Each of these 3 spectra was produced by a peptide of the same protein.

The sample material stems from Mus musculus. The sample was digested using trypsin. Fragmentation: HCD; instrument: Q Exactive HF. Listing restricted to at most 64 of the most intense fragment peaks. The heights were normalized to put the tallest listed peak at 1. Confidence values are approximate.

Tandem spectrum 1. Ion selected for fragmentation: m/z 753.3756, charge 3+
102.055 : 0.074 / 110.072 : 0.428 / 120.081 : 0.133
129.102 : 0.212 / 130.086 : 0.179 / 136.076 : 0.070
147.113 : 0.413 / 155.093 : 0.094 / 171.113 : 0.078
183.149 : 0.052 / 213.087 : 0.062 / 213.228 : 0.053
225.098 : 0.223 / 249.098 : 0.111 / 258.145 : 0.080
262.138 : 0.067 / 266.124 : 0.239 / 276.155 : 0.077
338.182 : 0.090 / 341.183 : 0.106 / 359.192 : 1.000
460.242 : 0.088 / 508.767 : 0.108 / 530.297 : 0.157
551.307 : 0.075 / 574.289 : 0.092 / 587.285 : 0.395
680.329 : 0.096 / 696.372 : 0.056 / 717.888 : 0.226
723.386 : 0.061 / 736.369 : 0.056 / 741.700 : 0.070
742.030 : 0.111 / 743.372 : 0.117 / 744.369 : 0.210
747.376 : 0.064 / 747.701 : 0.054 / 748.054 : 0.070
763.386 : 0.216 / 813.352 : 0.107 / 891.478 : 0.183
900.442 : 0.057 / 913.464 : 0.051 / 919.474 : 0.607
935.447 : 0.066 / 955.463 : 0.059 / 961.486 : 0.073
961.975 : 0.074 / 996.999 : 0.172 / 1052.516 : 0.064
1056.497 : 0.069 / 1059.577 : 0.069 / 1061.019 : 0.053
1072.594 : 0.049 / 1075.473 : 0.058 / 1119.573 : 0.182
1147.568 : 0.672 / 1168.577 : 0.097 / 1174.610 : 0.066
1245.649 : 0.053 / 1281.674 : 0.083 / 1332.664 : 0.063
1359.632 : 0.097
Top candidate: HQAFEAELSAN[Deamidated]QSRIDALEK
Estimated confidence: almost certain, 99%
Other candidates: none found
Assignments:
102.055 : 0.074 "E immonium" / 110.072 : 0.428 "H immonium" / 120.081 : 0.133 "F immonium"
129.102 : 0.212 "y1-H2O" / 130.086 : 0.179 "y1-NH3" / 136.076 : 0.070 "?"
147.113 : 0.413 "y1" / 155.093 : 0.094 "?" / 171.113 : 0.078 "?"
183.149 : 0.052 "?" / 213.087 : 0.062 "?" / 213.228 : 0.053 "?"
225.098 : 0.223 "?" / 249.098 : 0.111 "b2-NH3" / 258.145 : 0.080 "y2-H2O"
262.138 : 0.067 "?" / 266.124 : 0.239 "b2" / 276.155 : 0.077 "y2"
338.182 : 0.090 "?" / 341.183 : 0.106 "?" / 359.192 : 1.000 "?"
460.242 : 0.088 "?" / 508.767 : 0.108 "?" / 530.297 : 0.157 "y9^2"
551.307 : 0.075 "?" / 574.289 : 0.092 "?" / 587.285 : 0.395 "?"
680.329 : 0.096 "?" / 696.372 : 0.056 "?" / 717.888 : 0.226 "?"
723.386 : 0.061 "y13^2" / 736.369 : 0.056 "?" / 741.700 : 0.070 "?"
742.030 : 0.111 "?" / 743.372 : 0.117 "?" / 744.369 : 0.210 "?"
747.376 : 0.064 "prec-H2O^3" / 747.701 : 0.054 "prec-NH3^3" / 748.054 : 0.070 "?"
763.386 : 0.216 "?" / 813.352 : 0.107 "b7" / 891.478 : 0.183 "?"
900.442 : 0.057 "?" / 913.464 : 0.051 "?" / 919.474 : 0.607 "?"
935.447 : 0.066 "b17^2" / 955.463 : 0.059 "?" / 961.486 : 0.073 "y17^2"
961.975 : 0.074 "?" / 996.999 : 0.172 "y18^2" / 1052.516 : 0.064 "y19-NH3^2"
1056.497 : 0.069 "b19^2" / 1059.577 : 0.069 "y9" / 1061.019 : 0.053 "y19^2"
1072.594 : 0.049 "?" / 1075.473 : 0.058 "?" / 1119.573 : 0.182 "?"
1147.568 : 0.672 "?" / 1168.577 : 0.097 "?" / 1174.610 : 0.066 "y10"
1245.649 : 0.053 "y11" / 1281.674 : 0.083 "?" / 1332.664 : 0.063 "y12"
1359.632 : 0.097 "?"

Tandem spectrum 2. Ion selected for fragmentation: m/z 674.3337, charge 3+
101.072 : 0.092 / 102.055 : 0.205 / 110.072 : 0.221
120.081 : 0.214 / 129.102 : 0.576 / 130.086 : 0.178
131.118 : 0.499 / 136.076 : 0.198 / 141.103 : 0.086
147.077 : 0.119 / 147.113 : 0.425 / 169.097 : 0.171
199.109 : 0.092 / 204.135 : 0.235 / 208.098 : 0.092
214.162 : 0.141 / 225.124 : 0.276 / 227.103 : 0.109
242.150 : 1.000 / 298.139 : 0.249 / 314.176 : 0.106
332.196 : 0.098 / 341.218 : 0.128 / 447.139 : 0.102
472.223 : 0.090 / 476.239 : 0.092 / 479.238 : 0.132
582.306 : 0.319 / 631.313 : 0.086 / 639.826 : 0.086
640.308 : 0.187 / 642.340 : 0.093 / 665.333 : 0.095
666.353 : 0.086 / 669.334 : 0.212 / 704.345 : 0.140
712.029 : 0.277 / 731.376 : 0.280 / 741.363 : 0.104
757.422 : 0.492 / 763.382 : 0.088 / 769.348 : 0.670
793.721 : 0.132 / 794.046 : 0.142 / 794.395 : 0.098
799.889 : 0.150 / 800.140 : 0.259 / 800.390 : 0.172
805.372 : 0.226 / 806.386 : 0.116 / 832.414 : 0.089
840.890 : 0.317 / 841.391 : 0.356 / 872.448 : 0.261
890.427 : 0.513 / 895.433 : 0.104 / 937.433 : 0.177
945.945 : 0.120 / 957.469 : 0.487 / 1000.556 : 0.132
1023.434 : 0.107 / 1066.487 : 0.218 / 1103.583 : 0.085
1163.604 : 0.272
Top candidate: LQVASDEN[Deamidated]YKDPTNLQGK
Estimated confidence: almost certain, 98%
Other candidates: none found
Assignments:
101.072 : 0.092 "Q immonium" / 102.055 : 0.205 "E immonium" / 110.072 : 0.221 "?"
120.081 : 0.214 "?" / 129.102 : 0.576 "y1-H2O" / 130.086 : 0.178 "y1-NH3"
131.118 : 0.499 "?" / 136.076 : 0.198 "Y immonium" / 141.103 : 0.086 "?"
147.077 : 0.119 "?" / 147.113 : 0.425 "y1" / 169.097 : 0.171 "?"
199.109 : 0.092 "PT internal" / 204.135 : 0.235 "y2" / 208.098 : 0.092 "?"
214.162 : 0.141 "?" / 225.124 : 0.276 "b2-NH3" / 227.103 : 0.109 "?"
242.150 : 1.000 "b2" / 298.139 : 0.249 "?" / 314.176 : 0.106 "?"
332.196 : 0.098 "y3" / 341.218 : 0.128 "b3" / 447.139 : 0.102 "SDEN[Deamidated] internal"
472.223 : 0.090 "?" / 476.239 : 0.092 "?" / 479.238 : 0.132 "?"
582.306 : 0.319 "y10^2" / 631.313 : 0.086 "y11-NH3^2" / 639.826 : 0.086 "y11^2"
640.308 : 0.187 "?" / 642.340 : 0.093 "?" / 665.333 : 0.095 "?"
666.353 : 0.086 "?" / 669.334 : 0.212 "?" / 704.345 : 0.140 "y12^2"
712.029 : 0.277 "?" / 731.376 : 0.280 "?" / 741.363 : 0.104 "?"
757.422 : 0.492 "y7" / 763.382 : 0.088 "?" / 769.348 : 0.670 "?"
793.721 : 0.132 "?" / 794.046 : 0.142 "?" / 794.395 : 0.098 "?"
799.889 : 0.150 "?" / 800.140 : 0.259 "?" / 800.390 : 0.172 "?"
805.372 : 0.226 "y14^2" / 806.386 : 0.116 "?" / 832.414 : 0.089 "?"
840.890 : 0.317 "y15^2" / 841.391 : 0.356 "y15^2+i" / 872.448 : 0.261 "y8"
890.427 : 0.513 "y16^2" / 895.433 : 0.104 "?" / 937.433 : 0.177 "?"
945.945 : 0.120 "y17-NH3^2" / 957.469 : 0.487 "?" / 1000.556 : 0.132 "?"
1023.434 : 0.107 "?" / 1066.487 : 0.218 "?" / 1103.583 : 0.085 "?"
1163.604 : 0.272 "y10"

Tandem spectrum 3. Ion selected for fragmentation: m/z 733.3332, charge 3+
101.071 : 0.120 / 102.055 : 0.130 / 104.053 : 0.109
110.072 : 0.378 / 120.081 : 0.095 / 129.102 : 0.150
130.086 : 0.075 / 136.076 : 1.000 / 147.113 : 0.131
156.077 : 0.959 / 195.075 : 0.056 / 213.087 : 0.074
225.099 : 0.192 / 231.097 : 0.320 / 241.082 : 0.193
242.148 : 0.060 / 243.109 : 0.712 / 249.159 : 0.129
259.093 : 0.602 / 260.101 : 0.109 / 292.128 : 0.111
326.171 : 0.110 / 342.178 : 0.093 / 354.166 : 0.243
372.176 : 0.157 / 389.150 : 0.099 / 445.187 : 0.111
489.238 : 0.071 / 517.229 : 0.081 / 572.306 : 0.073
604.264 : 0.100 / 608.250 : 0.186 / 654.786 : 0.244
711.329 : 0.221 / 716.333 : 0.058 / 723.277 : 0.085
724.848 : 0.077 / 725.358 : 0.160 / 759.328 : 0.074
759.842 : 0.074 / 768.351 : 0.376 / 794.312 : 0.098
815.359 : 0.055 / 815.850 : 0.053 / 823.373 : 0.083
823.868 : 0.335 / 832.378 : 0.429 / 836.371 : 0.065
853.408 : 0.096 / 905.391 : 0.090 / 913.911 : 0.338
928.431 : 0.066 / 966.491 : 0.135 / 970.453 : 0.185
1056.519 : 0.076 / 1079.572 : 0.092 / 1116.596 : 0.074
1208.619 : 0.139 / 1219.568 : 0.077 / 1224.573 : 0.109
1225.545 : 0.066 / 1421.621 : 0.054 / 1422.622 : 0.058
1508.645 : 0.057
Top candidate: EELYQNLTREQADYCVSH
Estimated confidence: almost certain, 99%
Other candidates: none found
Assignments:
101.071 : 0.120 "Q immonium" / 102.055 : 0.130 "a1" / 104.053 : 0.109 "?"
110.072 : 0.378 "H immonium" / 120.081 : 0.095 "?" / 129.102 : 0.150 "?"
130.086 : 0.075 "?" / 136.076 : 1.000 "Y immonium" / 147.113 : 0.131 "?"
156.077 : 0.959 "y1" / 195.075 : 0.056 "?" / 213.087 : 0.074 "?"
225.099 : 0.192 "y2-H2O" / 231.097 : 0.320 "a2" / 241.082 : 0.193 "b2-H2O"
242.148 : 0.060 "?" / 243.109 : 0.712 "y2" / 249.159 : 0.129 "?"
259.093 : 0.602 "b2" / 260.101 : 0.109 "?" / 292.128 : 0.111 "YQ internal"
326.171 : 0.110 "?" / 342.178 : 0.093 "y3" / 354.166 : 0.243 "b3-H2O"
372.176 : 0.157 "b3" / 389.150 : 0.099 "?" / 445.187 : 0.111 "y4"
489.238 : 0.071 "?" / 517.229 : 0.081 "b4-H2O" / 572.306 : 0.073 "?"
604.264 : 0.100 "y10^2" / 608.250 : 0.186 "y5" / 654.786 : 0.244 "y11^2"
711.329 : 0.221 "y12^2" / 716.333 : 0.058 "?" / 723.277 : 0.085 "y6"
724.848 : 0.077 "?" / 725.358 : 0.160 "?" / 759.328 : 0.074 "b6-H2O"
759.842 : 0.074 "y13-NH3^2" / 768.351 : 0.376 "y13^2" / 794.312 : 0.098 "y7"
815.359 : 0.055 "?" / 815.850 : 0.053 "?" / 823.373 : 0.083 "y14-H2O^2"
823.868 : 0.335 "y14-NH3^2" / 832.378 : 0.429 "y14^2" / 836.371 : 0.065 "?"
853.408 : 0.096 "?" / 905.391 : 0.090 "y15-NH3^2" / 913.911 : 0.338 "y15^2"
928.431 : 0.066 "?" / 966.491 : 0.135 "?" / 970.453 : 0.185 "y16^2"
1056.519 : 0.076 "?" / 1079.572 : 0.092 "?" / 1116.596 : 0.074 "?"
1208.619 : 0.139 "?" / 1219.568 : 0.077 "?" / 1224.573 : 0.109 "?"
1225.545 : 0.066 "?" / 1421.621 : 0.054 "?" / 1422.622 : 0.058 "?"
1508.645 : 0.057 "?"

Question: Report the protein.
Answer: Spectrin alpha chain, non-erythrocytic 1 (Sptan1, P16546).